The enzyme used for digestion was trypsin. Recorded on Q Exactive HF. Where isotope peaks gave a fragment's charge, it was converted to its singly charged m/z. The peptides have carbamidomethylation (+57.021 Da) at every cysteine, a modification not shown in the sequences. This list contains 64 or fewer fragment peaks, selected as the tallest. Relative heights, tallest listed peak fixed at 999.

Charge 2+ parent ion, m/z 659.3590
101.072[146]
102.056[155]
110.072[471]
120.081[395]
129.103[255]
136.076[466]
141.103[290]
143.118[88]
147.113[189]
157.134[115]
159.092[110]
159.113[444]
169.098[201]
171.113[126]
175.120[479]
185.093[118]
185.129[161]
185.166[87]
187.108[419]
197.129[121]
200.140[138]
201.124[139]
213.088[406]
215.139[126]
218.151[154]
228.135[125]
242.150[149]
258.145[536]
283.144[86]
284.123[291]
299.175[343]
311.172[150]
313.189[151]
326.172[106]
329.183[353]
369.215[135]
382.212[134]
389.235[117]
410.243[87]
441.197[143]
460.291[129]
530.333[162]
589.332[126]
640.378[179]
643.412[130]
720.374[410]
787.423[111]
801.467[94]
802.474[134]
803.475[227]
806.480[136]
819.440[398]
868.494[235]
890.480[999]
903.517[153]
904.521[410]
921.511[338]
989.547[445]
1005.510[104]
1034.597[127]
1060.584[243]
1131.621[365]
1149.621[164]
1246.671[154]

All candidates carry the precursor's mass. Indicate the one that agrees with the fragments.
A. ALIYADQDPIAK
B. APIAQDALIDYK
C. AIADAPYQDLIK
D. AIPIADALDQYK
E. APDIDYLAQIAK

E = APDIDYLAQIAK.

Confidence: 0.99
Peak labels: 101.072 -> imm Q, 129.103 -> y1-H2O, 136.076 -> imm Y, 141.103 -> a2, 147.113 -> y1, 169.098 -> b2, 200.140 -> y2-H2O, 201.124 -> y2-NH3, 218.151 -> y2, 284.123 -> b3, 313.189 -> int(LAQ), 326.172 -> int(PDI), 441.197 -> int(PDID), 530.333 -> y5, 643.412 -> y6, 806.480 -> y7, 921.511 -> y8, 1034.597 -> y9, 1131.621 -> y10-H2O, 1149.621 -> y10, 1246.671 -> y11
Probable second peptide in the scan: SVAAVAVMEATLR/2 at m/z 659.36, with 175.120 -> y1, 187.108 -> b2, 258.145 -> b3, 329.183 -> b4, 460.291 -> y4, 589.332 -> y5, 720.374 -> y6, 819.440 -> y7, 890.480 -> y8, 989.547 -> y9, 1060.584 -> y10